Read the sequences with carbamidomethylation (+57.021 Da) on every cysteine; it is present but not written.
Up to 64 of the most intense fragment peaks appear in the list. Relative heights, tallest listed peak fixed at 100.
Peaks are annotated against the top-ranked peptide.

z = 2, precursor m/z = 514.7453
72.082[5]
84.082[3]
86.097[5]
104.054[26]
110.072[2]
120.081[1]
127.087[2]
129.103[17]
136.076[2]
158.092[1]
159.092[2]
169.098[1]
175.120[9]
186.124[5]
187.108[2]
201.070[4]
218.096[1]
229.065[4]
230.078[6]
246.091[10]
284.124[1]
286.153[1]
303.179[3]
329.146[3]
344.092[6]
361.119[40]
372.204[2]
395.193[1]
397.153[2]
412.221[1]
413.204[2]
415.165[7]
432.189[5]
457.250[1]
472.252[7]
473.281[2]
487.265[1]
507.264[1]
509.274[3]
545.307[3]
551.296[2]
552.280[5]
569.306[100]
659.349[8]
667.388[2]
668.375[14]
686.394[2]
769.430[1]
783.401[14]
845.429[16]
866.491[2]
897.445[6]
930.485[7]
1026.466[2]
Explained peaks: y1 +R 175.120 | y4 +PAE 472.252 | y5 +P 569.306 | y6 +V 668.375 | y7 +D 783.401 | y8 +N 897.445 | b2 +MN 246.091 | b3 +D 361.119 | y1-NH3 158.092 | y2-H2O 286.153 | y5-H2O 551.296 | y5-NH3 552.280 | b2-NH3 229.065 | b3-NH3 344.092 | a2 218.096 | int(PA) 169.098 | int(ND) 230.078 | int(NDV) 329.146 | int(PPAE) 395.193 | imm. V 72.082 | imm. M 104.054
Best match: MNDVPPAER (99%)
Modified residues: none | Chemical formula: C42H69N13O15S | Precursor mass error: +0.4 ppm | Explained intensity: 68% | Backbone bonds with an ion: 6 of 8 | Protein match: Maltose/maltodextrin ABC transporter ATP-binding protein MalK (malK, A0A7H8UB41) | Location: 67-75 | Stretches of unproven order: P6-E8

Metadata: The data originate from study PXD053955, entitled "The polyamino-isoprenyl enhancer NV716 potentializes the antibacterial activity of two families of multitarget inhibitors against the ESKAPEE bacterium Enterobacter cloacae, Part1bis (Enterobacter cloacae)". The sample analysed here came from Enterobacter cloacae. Proteins were subjected to digestion with trypsin. Acquisition was done on Q Exactive Plus. Fragment m/z values are singly charged equivalents where a charge could be assigned, and as recorded otherwise.